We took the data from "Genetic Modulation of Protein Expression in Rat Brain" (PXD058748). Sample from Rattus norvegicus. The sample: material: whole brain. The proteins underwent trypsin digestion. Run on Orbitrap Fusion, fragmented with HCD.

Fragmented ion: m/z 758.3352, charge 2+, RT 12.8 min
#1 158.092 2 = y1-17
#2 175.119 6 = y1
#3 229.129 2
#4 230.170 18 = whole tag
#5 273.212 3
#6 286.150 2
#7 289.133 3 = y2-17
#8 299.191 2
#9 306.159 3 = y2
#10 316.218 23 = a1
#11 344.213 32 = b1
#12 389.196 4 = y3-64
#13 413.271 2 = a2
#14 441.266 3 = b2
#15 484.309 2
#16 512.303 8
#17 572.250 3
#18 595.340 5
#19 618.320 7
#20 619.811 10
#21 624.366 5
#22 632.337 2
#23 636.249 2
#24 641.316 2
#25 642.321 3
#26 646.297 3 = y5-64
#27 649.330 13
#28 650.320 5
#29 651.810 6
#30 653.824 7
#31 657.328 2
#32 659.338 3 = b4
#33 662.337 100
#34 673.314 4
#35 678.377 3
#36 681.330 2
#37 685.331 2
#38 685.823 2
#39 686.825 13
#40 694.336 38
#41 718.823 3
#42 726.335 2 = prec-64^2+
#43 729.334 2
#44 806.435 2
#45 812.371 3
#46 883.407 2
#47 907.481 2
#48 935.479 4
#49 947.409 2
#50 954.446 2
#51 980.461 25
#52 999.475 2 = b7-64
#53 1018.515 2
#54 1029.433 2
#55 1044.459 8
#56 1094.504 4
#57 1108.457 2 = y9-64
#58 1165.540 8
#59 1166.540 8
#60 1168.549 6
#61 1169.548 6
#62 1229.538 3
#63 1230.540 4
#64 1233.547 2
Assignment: (tmt)-NPSMM(ox)QEM(ox)MR
Certainty: 80%
Alternative assignments: (tmt)-NPSM(ox)M(ox)QEMMR [10%]; (tmt)-NPSM(ox)MQEM(ox)MR [5%]
Positional isomers that this scan does not fully resolve.
From protein: Ubiquilin-3 (Ubqln3, F7EYK8)
Protein's organism: Rattus norvegicus
Observed mass: 1514.656 Da